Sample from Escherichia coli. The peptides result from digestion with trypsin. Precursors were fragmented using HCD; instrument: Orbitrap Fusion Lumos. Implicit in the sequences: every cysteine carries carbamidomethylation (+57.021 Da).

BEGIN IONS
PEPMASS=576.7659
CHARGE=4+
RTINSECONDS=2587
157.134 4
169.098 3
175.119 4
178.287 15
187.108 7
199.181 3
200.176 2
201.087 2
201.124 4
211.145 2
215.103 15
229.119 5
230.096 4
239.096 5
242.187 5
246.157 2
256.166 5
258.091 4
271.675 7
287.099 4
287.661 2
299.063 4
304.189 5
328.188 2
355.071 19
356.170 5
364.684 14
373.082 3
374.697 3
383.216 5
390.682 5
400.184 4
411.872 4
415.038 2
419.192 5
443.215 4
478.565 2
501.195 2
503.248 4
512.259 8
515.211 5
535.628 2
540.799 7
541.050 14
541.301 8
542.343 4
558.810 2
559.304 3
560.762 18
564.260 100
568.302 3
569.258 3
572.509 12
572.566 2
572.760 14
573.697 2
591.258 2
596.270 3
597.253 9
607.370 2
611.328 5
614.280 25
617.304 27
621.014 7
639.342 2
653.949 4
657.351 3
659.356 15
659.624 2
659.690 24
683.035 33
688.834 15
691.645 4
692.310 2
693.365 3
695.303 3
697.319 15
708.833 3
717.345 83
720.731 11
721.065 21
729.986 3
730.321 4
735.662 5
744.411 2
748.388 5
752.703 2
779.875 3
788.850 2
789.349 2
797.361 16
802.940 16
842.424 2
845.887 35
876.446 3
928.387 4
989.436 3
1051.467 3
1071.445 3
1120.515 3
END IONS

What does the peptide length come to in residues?
It contains 20 residues.

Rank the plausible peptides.
VDLDGNPCGE(+14.02)LDEQHVEHAR (fairly confident)

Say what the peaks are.
564.260 is y14^3, 717.345 is y12^2, 845.887 is y14^2, 617.304 is y10^2, 614.280 is b6, 560.762 is y9^2, 797.361 is y13^2, 688.834 is y11^2, 697.319 is y18^3, 215.103 is b2, 572.760 is precursor-NH3^4+i, 572.509 is precursor-NH3^4, 597.253 is b6-NH3, 512.259 is y4, 187.108 is a2, 735.662 is y19^3, 611.328 is y5, 383.216 is y3, 229.119 is internal-DL, 748.388 is y6, 287.099 is internal-DGN, 400.184 is internal-LDGN, 175.119 is y1, 230.096 is internal-PC-CO, 411.872 is y10^3, 503.248 is y8^2, 258.091 is internal-PC, 201.124 is internal-DL-CO, 928.387 is b9, 443.215 is b4, 374.697 is y6^2, 1120.515 is y9, 876.446 is y7, 1071.445 is b10, 708.833 is y12-NH3^2, 596.270 is b6-H2O, 659.624 is y17^3, 328.188 is b3, 201.087 is internal-GE(+14.02), 789.349 is y13-NH3^2+i, 246.157 is y2, 478.565 is y12^3, 788.850 is y13-NH3^2

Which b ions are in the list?
b2, b3, b4, b6, b9 and b10.

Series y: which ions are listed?
y1, y2, y3, y4, y5, y6, y7, y8, y9, y10, y11, y12, y13, y14, y17, y18 and y19.

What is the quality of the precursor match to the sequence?
A theoretical m/z of 576.7632 puts the error at +4.7 ppm.

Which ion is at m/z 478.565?
Peak at m/z 478.565, assigned y12^3: the last 12 residues (GELDEQHVEHAR), charge 3+.